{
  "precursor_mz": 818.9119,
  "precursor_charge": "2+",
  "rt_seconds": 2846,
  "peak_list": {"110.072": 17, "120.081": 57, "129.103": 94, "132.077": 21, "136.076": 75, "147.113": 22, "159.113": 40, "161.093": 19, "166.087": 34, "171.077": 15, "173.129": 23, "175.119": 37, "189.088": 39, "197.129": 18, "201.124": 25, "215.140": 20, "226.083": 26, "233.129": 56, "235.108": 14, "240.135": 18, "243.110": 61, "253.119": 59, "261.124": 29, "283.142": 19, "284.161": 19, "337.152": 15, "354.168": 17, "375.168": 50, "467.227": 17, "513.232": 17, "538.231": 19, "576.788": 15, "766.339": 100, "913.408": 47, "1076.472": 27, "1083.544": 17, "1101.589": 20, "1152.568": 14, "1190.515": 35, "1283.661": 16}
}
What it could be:
* NQKPGQTESLSLTSF 0.90
Formula: C70H113N19O26
Theoretical neutral mass: 1635.8104 Da
Matched intensity: 29%
Bonds covered: 5 of 14
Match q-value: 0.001
Precursor neutral mass: 1635.809 Da
Termini: one end was not made by the enzyme
Stretches of unproven order: N1-Q2, K3-L10, S11-L12
Annotated peaks: 120.081 is immonium F; 166.087 is y(1); 226.083 is b(2)-NH3; 235.108 is y(2)-H2O; 243.110 is b(2); 253.119 is y(2); 283.142 is internal-PGQ; 354.168 is y(3); 513.232 is internal-PGQTE; 576.788 is b(11)-H2O++; 1083.544 is b(10); 1152.568 is b(11)-H2O; 1283.661 is b(12)

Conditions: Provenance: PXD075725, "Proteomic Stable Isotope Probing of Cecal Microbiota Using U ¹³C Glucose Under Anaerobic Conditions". Proteins were cut into peptides with trypsin. Precursors were fragmented using HCD; instrument: Orbitrap Fusion Lumos.